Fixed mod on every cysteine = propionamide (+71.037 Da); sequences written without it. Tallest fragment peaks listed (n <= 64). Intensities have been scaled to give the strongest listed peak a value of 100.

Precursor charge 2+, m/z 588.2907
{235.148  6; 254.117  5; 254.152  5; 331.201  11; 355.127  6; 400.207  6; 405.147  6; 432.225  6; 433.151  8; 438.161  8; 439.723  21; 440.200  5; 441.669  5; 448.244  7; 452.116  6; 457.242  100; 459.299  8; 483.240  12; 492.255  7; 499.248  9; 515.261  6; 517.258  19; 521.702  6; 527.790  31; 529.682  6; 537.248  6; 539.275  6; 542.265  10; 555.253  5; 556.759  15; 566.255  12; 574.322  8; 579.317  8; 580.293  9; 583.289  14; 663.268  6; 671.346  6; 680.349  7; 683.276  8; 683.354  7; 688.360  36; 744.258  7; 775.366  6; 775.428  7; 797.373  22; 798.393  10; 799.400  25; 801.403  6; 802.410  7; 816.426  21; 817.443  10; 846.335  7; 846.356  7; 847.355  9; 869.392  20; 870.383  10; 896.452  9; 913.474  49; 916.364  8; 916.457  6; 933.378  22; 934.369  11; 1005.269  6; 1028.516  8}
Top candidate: FDPQNDKPSK
Assignment confidence: confident, 99%
Could also be: nothing close
PTMs: none | Molecular formula: C51H78N14O18 | Mass error: +4.2 ppm | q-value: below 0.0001 | From protein: Actin-related protein 2/3 complex subunit 3 (ARPC3, O15145) | Residues: 149-158 | Organism: Homo sapiens | Precursor neutral mass: 1174.567 Da | Specificity: one end was not made by the enzyme
Peaks accounted for: y8++ = 457.242 | y8 = 913.474 | y6 = 688.360 | y7-NH3 = 799.400 | y7 = 816.426 | internal PQNDK = 583.289 | y3 = 331.201 | y8-NH3 = 896.452 | y5 = 574.322 | y9 = 1028.516 | y4 = 459.299 | y8-H2O++ = 448.244 | y7-NH3++ = 400.207 | y6-NH3 = 671.346

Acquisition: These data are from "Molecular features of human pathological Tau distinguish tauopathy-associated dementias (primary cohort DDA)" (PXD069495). The sample derives from Homo sapiens. Sample details: material: cerebral cortex; clinical group: chronic traumatic encephalopathy; extract: sarkosyl-insoluble fraction. Peptides were produced with trypsin as the protease. The instrument used was timsTOF Pro.